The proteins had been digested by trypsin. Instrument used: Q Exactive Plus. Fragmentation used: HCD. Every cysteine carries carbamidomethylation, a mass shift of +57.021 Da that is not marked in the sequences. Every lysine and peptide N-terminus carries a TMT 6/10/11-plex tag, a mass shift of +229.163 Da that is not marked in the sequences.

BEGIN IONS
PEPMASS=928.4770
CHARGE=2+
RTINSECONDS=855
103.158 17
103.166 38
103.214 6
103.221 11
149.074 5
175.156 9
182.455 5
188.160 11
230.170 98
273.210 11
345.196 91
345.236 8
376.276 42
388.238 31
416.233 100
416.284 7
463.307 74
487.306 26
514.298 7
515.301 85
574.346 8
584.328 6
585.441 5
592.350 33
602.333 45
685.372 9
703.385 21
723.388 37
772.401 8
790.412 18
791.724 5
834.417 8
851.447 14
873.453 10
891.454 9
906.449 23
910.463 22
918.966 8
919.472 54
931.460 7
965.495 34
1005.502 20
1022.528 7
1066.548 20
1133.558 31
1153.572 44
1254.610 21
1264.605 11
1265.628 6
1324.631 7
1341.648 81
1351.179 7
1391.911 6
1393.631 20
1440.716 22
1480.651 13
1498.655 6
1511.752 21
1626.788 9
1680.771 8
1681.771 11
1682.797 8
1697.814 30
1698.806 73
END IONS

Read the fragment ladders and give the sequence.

Precursor m/z 928.4770 at 2+ works out to 1854.939 Da neutral mass.

Reading from the C-terminal end, the y series starts at water plus a proton (19.018):
y1 376.276: +357.258 = K(+229.16)
y2 463.307: +87.031 = S
y3 592.350: +129.043 = E
y4 723.388: +131.038 = M
y5 851.447: +128.059 = Q
y6 965.495: +114.048 = N
y7 1066.548: +101.053 = T
y8 1153.572: +87.024 = S
y9 1254.610: +101.038 = T
y10 1341.648: +87.038 = S
y11 1440.716: +99.068 = V
y12 1511.752: +71.036 = A
From the last y ion up to MH+: 344.19 = D with the terminal +229.16

Reading the b ions from the N-terminus, with a proton (1.007) as the start:
b1 345.196: +344.189 = D with the terminal +229.16
b2 416.233: +71.037 = A
b3 515.301: +99.068 = V
b4 602.333: +87.032 = S
b5 703.385: +101.052 = T
b6 790.412: +87.027 = S
b7 891.454: +101.042 = T
b8 1005.502: +114.048 = N
b9 1133.558: +128.056 = Q
b10 1264.605: +131.047 = M
b11 1393.631: +129.026 = E
Gap from the last b ion to MH+ - H2O: 444.31 = possibly K(+229.16) + S (order not shown)

Answer: the peptide is DAVSTSTNQMESK, with calculated mass 1854.940 Da.

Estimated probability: 99%
Ions assigned: [(376.28, "y1"), (463.31, "y2"), (592.35, "y3"), (723.39, "y4"), (851.45, "y5"), (965.50, "y6"), (1066.55, "y7"), (1153.57, "y8"), (1254.61, "y9"), (1341.65, "y10"), (1440.72, "y11"), (1511.75, "y12"), (345.20, "b1"), (416.23, "b2"), (515.30, "b3"), (602.33, "b4"), (703.39, "b5"), (790.41, "b6"), (891.45, "b7"), (1005.50, "b8"), (1133.56, "b9"), (1264.61, "b10"), (1393.63, "b11"), (834.42, "y5-NH3"), (1324.63, "y10-NH3"), (584.33, "b4-H2O"), (685.37, "b5-H2O"), (772.40, "b6-H2O"), (873.45, "b7-H2O"), (388.24, "a2"), (487.31, "a3"), (919.47, "precursor-H2O++"), (230.17, "whole tag")]